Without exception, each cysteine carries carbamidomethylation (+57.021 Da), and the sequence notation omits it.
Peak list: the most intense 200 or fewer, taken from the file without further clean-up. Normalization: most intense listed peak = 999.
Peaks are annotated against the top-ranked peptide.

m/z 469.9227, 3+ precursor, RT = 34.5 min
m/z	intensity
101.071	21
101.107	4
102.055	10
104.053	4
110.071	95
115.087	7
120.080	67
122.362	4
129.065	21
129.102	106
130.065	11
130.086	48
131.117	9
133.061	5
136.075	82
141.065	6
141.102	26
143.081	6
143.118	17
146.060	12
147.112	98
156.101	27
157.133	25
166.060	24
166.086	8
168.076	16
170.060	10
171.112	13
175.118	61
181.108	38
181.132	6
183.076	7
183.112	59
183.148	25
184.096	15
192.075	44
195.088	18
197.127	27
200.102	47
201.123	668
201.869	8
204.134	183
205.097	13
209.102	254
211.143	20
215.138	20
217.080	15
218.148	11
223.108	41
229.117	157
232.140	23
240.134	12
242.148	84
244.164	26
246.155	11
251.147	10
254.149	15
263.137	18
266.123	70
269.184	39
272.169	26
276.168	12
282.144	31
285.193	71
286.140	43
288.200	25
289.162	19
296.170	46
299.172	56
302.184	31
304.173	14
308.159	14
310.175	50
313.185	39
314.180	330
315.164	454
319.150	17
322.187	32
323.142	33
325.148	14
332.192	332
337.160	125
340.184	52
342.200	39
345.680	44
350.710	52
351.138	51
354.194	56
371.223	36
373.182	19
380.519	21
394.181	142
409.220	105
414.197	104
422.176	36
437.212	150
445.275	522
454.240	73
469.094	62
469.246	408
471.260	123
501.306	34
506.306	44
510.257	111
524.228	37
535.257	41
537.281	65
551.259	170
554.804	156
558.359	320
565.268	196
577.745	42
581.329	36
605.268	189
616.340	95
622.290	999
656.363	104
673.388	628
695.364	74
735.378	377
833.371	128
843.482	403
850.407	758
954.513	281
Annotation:
* 147.112 = y1
* 204.134 = y2
* 332.192 = y3
* 445.275 = y4
* 558.359 = y5
* 673.388 = y6
* 843.482 = y8
* 554.804 = y10 2+
* 229.117 = b2
* 437.212 = b4
* 565.268 = b5
* 622.290 = b6
* 735.378 = b7
* 850.407 = b8
* 129.102 = y1-H2O
* 130.086 = y1-NH3
* 314.180 = y3-H2O
* 315.164 = y3-NH3
* 656.363 = y6-NH3
* 954.513 = y9-NH3
* 581.329 = y11-H2O 2+
* 282.144 = b3-H2O
* 605.268 = b6-NH3
* 833.371 = b8-NH3
* 201.123 = a2
* 409.220 = a4
* 143.118 = GL-CO internal
* 171.112 = GL internal
* 181.108 = AH-CO internal
* 209.102 = AH internal
* 242.148 = IQ internal
* 266.123 = HQ internal
* 286.140 = GLD internal
* 299.172 = QGL internal
* 322.187 = LAH internal
* 323.142 = HQG internal
* 337.160 = AHQ internal
* 342.200 = LDL internal
* 394.181 = AHQG internal
* 414.197 = QGLD internal
* 101.071 = imm. Q
* 101.107 = imm. K
* 110.071 = imm. H
Top candidate: DLAHQGLDLIQGK
Assignment confidence: 99%
Theoretical neutral mass: 1406.7518 Da
Precursor mass error: -3.9 ppm
Share of listed intensity explained: 74%
Backbone bonds with an ion: 11 of 12
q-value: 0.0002
Source protein: T-complex protein 1 subunit alpha (PPAR00522_LOCUS1651, A0A7S0UNY5)
Residues: 491-503
Order not fixed by the main ion series: D1-L2

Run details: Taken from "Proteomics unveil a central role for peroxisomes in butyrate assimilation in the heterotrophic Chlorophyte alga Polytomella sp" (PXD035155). The sample analysed here came from Polytomella sp. SAG 198.80. Conditions of this sample: strain: SAG 198.80; material: cells; medium: HBP medium with butyrate (1 gC/L); time: exponential growth phase. Cleavage enzyme: trypsin. Instrument of acquisition: Q Exactive HF.